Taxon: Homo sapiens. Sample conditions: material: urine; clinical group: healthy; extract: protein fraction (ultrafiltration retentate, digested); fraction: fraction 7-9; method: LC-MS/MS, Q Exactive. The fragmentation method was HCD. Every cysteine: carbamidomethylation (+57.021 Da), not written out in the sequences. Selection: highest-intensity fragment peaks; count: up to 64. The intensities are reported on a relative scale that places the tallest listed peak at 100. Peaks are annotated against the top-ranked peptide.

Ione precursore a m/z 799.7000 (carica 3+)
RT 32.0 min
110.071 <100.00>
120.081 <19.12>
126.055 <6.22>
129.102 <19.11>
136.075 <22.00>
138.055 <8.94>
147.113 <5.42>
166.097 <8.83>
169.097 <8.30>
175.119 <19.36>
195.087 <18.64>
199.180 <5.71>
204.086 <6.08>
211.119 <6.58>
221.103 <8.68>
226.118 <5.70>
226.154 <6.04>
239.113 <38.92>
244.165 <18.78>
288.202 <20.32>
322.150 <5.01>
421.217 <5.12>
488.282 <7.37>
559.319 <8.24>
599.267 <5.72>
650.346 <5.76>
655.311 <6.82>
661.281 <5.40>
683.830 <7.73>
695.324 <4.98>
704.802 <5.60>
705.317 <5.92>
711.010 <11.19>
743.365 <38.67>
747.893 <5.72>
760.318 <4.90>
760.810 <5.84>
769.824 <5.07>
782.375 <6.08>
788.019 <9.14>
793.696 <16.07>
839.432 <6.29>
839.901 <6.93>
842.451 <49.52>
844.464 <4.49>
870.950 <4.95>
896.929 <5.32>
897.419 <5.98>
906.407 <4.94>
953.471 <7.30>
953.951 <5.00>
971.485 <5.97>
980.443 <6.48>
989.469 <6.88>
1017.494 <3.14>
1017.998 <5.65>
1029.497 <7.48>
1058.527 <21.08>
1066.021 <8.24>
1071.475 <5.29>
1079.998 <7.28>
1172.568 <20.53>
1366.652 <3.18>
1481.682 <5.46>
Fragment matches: 175.12: y(1), 288.20: y(2), 488.28: y(4), 559.32: y(5), 842.45: y(7), 971.49: y(8), 1058.53: y(9), 1172.57: y(10), 655.31: y(11)++, 1366.65: y(12), 683.83: y(12)++, 1481.68: y(13), 906.41: y(16)++, 1080.00: y(19)++, 239.11: b(2), 953.47: y(8)-H2O, 1071.48: y(19)-NH3++, 221.10: b(2)-H2O, 322.15: b(3)-H2O, 421.22: b(4)-H2O, 661.28: b(12)-H2O++, 704.80: b(13)-H2O++, 211.12: a(2), 793.70: prec-H2O+++, 195.09: GH internal, 110.07: imm. H, 120.08: imm. F
Candidates, best first:
* HTTVFDNTN(deam)GHNSEPWAAELR (confidence 0.95)
Formula: C103H149N31O36
Calculated monoisotopic mass: 2396.0782 Da
Error: +0.0 ppm
Cleavages seen: 13 of 20
Protein: Melanotransferrin (MELTF, P08582)
Residues: 575-595
Protein's organism: Homo sapiens